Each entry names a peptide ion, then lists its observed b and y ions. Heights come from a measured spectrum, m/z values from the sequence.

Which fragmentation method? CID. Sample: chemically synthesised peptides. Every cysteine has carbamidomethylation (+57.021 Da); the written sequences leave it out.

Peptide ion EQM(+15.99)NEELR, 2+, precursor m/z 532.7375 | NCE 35
417.246  999 y3
660.331  971 y5
288.203  919 y2
890.356  568 b7
404.187  542 y6^2+
175.119  483 y1
546.288  426 y4
807.367  416 y6
519.187  365 b4
405.144  312 b3
468.216  238 y7^2+
258.108  158 b2
777.272  133 b6
273.648  33 y4^2+
935.425  23 y7

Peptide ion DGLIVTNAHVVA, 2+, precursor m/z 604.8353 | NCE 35
560.311  999 b11^2+
810.447  814 y8
711.378  381 y7
286.140  356 b3
399.224  347 b4
510.777  308 b10^2+
923.531  277 y9
498.292  233 b5
1020.547  228 b10
547.322  74 y11^2+
496.288  73 y5
462.269  48 y9^2+
425.251  43 y4
713.383  37 b7
921.479  32 b9
518.811  27 y10^2+
784.420  24 b8
189.123  16 y2
1119.616  13 b11
461.243  12 b9^2+
610.331  11 y6
288.192  9 y3
405.727  3 y8^2+
173.056  3 b2
1036.615  2 y10
356.193  1 y7^2+
599.340  1 b6

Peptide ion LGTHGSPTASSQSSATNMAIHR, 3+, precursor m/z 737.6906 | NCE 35
829.899  999 y16^2+
842.430  731 y7
1000.499  518 y9
1087.531  482 y10
553.273  469 b6
496.299  453 y4
913.467  447 y8
873.415  445 y17^2+
1018.976  420 b21^2+
425.262  313 y3
822.410  311 b9
627.340  309 y5
695.331  250 y13^2+
893.905  248 b19^2+
909.442  243 b10
858.386  241 b18^2+
606.286  219 b13^2+
312.178  200 y2
996.474  191 b11
651.815  173 y12^2+
608.299  172 y11^2+
544.269  168 y10^2+
562.770  165 b12^2+
409.219  159 b4
500.753  137 y9^2+
792.866  135 b17^2+
650.326  134 b7
457.237  129 y8^2+
685.321  115 b15^2+
466.241  110 b5
455.225  106 b10^2+
421.719  93 y7^2+
741.382  90 y6
1124.533  86 b12
751.373  84 b8
950.447  82 b20^2+
1215.590  70 y11
1211.565  56 b13
730.849  52 y14^2+
1049.490  38 y21^2+
1298.597  36 b14
1302.622  32 y12
371.195  31 y6^2+
272.160  28 b3
376.190  26 b8^2+
781.373  24 y15^2+
277.140  22 b6^2+
1389.654  19 y13
1470.682  16 b16
314.173  12 y5^2+
1460.691  10 y14
213.135  6 y3^2+
1369.634  2 b15

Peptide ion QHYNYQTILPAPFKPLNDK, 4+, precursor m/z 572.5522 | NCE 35
563.816  999 y10^2+
727.424  92 y13^2+
620.340  74 y16^3+
620.358  74 y11^2+
676.900  54 y12^2+
417.680  29 b6^2+
524.746  21 b8^2+
468.204  21 b7^2+
485.285  10 y13^3+
543.231  6 b4
451.603  5 y12^3+
706.294  4 b5
791.454  4 y14^2+
353.651  4 b5^2+
376.183  4 y3
376.213  4 y10^3+
834.353  3 b6
935.401  3 b7
479.771  3 y8^2+
665.333  3 b11^2+
215.098  2 b3^2+
629.814  2 b10^2+
600.314  1 b15^3+
899.967  1 b15^2+
714.365  1 b18^3+
714.414  1 y6
586.320  1 y5
1048.485  1 b8
266.125  1 b2
262.140  1 y2
515.290  1 y9^2+
245.137  1 y4^2+
272.119  1 b4^2+
851.441  1 b14^2+
1013.531  1 b17^2+
567.963  1 b14^3+
429.188  1 b3
1029.573  1 y9
1126.625  1 y10
861.483  1 y7
1011.538  1 y17^2+

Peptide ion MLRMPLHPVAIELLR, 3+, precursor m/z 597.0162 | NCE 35
879.469  999 b7
910.572  909 y8
714.451  859 y6
455.790  639 y8^2+
440.238  510 b7^2+
742.410  462 b6
524.319  282 y9^2+
530.330  226 y4
643.414  217 y5
813.519  165 y7
694.881  153 b12^2+
694.908  153 y12^2+
538.299  141 b9^2+
751.423  133 b13^2+
401.233  108 b3
401.287  108 y3
630.359  107 b11^2+
573.817  94 b10^2+
829.500  86 y14^2+
488.765  73 b8^2+
288.203  50 y2
532.273  42 b4
629.326  29 b5
629.388  29 y11^2+
807.965  27 b14^2+
772.958  20 y13^2+
357.729  19 y6^2+
175.119  19 y1
315.167  14 b5^2+
371.709  11 b6^2+
1047.631  10 y9
245.132  9 b2
407.263  5 y7^2+
322.211  5 y5^2+
201.120  4 b3^2+
201.147  4 y3^2+
266.640  3 b4^2+
976.522  3 b8
1146.627  1 b10
1075.590  1 b9
1257.768  1 y11
1160.715  1 y10
1259.712  1 b11

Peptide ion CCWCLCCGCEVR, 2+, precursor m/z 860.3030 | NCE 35
940.293  999 b6
940.343  999 y7
780.263  658 b5
780.288  658 y11^2+
780.313  658 y6
1213.458  579 y9
1053.427  534 y8
1399.537  378 y10
620.282  330 y5
507.148  196 b3
1545.487  165 b11
321.069  140 b2
667.179  137 b4
700.272  128 y10^2+
1100.324  107 b7
403.230  71 y3
1446.419  71 b10
563.261  70 y4
1317.376  66 b9
1157.345  51 b8
274.187  40 y2
607.233  24 y9^2+
527.217  8 y8^2+
1559.568  3 y11

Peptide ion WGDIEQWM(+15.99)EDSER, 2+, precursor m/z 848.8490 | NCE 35
968.378  999 y7
1225.479  959 y9
1096.436  819 y8
782.299  708 y6
635.263  377 y5
359.135  286 b3
391.194  232 y3
729.320  228 b6
506.221  228 y4
601.262  211 b5
1306.505  195 b10
915.400  152 b7
1338.563  140 y10
1062.435  119 b8
1191.478  114 b9
472.219  96 b4
1453.590  67 y11
755.809  57 y12^2+
1522.579  53 b12
1510.611  50 y12
727.299  46 y11^2+
304.162  29 y2
613.243  27 y9^2+
669.785  26 y10^2+
1393.536  24 b11
548.722  9 y8^2+
484.693  8 y7^2+
244.108  3 b2

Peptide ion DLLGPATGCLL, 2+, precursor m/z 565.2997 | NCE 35
788.397  999 y8
668.361  659 b7
998.498  539 b10
462.238  497 y4
885.413  430 b9
342.202  331 b3
229.118  325 b2
731.376  316 y7
399.224  225 b4
245.186  215 y2
405.217  93 y3
901.481  90 y9
725.383  86 b8
496.277  43 b5
634.323  31 y6
1014.565  2 y10